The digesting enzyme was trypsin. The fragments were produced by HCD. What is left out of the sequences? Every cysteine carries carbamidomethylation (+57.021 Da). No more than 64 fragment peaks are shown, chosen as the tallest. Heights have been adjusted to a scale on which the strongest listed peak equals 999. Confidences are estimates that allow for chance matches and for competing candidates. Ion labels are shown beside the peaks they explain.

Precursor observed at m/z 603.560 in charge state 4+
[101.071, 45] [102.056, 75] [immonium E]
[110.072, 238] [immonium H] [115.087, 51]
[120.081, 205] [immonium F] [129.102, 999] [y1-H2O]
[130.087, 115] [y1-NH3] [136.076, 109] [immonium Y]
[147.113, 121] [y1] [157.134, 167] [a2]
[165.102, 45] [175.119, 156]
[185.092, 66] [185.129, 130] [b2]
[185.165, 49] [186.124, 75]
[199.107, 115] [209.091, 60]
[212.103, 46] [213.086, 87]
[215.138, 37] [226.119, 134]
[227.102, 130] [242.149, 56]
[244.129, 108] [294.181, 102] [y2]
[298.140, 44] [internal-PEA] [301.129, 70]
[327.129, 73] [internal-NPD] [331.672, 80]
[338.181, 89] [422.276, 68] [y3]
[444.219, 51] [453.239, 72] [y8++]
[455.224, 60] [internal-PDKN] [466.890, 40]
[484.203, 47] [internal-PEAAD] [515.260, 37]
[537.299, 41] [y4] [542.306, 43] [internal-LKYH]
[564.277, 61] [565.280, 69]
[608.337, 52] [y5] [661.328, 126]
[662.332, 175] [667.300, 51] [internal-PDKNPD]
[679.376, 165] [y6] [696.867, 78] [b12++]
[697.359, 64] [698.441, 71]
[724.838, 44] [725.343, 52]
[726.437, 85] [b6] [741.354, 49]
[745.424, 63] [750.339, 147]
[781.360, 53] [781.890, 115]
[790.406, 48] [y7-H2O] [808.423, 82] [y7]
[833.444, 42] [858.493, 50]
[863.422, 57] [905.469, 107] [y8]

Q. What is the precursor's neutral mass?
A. By the relation M = (m/z − 1.00728) × 4, M is 2410.211 Da.

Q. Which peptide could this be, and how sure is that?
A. {"LALKYHPDKNPDNPEAADKFK": 0.90}